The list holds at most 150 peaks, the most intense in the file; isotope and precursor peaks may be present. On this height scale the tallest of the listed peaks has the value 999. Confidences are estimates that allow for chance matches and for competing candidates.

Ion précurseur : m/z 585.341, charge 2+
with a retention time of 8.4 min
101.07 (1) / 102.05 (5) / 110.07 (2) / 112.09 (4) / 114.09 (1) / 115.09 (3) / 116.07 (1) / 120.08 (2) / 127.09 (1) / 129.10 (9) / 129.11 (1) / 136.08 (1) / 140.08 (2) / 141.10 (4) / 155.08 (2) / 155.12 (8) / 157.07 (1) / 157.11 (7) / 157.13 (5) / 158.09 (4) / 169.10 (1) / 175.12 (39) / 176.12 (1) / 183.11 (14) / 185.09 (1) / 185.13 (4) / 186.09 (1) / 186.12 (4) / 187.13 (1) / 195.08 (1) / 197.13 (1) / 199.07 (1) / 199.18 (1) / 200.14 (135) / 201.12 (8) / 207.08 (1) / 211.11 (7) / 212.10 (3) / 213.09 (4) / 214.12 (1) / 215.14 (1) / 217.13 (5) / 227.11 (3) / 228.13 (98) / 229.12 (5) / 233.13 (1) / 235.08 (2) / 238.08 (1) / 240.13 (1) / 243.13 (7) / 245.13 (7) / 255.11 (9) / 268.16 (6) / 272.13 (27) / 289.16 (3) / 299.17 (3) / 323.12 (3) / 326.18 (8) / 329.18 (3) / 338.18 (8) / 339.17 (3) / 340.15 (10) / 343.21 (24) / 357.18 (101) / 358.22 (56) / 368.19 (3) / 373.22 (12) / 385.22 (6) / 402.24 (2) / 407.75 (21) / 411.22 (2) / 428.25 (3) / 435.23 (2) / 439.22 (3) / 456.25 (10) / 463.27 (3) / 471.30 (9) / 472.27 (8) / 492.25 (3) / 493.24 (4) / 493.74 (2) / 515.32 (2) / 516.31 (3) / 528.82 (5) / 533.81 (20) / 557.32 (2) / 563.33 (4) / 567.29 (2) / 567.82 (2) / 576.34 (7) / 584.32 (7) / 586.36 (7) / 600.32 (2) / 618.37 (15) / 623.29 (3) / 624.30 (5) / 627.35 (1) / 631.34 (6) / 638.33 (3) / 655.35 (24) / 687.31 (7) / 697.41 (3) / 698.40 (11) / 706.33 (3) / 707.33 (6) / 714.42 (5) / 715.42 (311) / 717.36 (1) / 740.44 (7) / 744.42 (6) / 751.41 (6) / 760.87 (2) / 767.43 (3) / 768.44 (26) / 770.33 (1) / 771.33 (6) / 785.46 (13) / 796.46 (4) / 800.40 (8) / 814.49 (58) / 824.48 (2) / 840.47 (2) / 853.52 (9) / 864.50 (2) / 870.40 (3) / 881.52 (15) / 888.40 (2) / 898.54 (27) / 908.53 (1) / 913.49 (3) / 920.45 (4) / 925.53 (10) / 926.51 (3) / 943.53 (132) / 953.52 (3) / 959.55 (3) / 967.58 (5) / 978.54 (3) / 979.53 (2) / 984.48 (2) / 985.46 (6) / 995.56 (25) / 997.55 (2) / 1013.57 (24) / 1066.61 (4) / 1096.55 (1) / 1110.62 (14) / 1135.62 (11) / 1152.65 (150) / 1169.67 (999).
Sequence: RDLAQALINR
Confidence: 90%
Mods: none
Theoretical neutral mass: 1168.6677 Da
Precursor neutral mass: 1168.667 Da
Annotated peaks: 101.07 imm(Q), 112.09 imm(R-NH3), 129.11 a(1), 157.11 y(1)-H2O, 158.09 y(1)-NH3, 175.12 y(1), 176.12 y(1) isotope, 255.11 b(2)-NH3, 272.13 b(2), 289.16 y(2), 368.19 b(3)-NH3, 385.22 b(3), 402.24 y(3), 567.29 b(5)-NH3, 576.34 precursor-H2O++, 627.35 a(6), 638.33 b(6)-NH3, 655.35 b(6), 714.42 y(6), 740.44 a(7), 751.41 b(7)-NH3, 768.44 b(7), 785.46 y(7), 853.52 a(8), 881.52 b(8), 898.54 y(8), 978.54 b(9)-NH3, 995.56 b(9), 1013.57 y(9), 1169.67 precursor

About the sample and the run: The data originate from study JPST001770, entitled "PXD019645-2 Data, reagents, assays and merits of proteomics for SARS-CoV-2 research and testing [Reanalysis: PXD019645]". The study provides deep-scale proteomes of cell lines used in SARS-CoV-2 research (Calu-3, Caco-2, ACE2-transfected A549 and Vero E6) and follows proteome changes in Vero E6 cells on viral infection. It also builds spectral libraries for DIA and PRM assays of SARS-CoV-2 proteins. Digestion protease: trypsin. The experiment used Orbitrap Fusion Lumos as its mass spectrometer.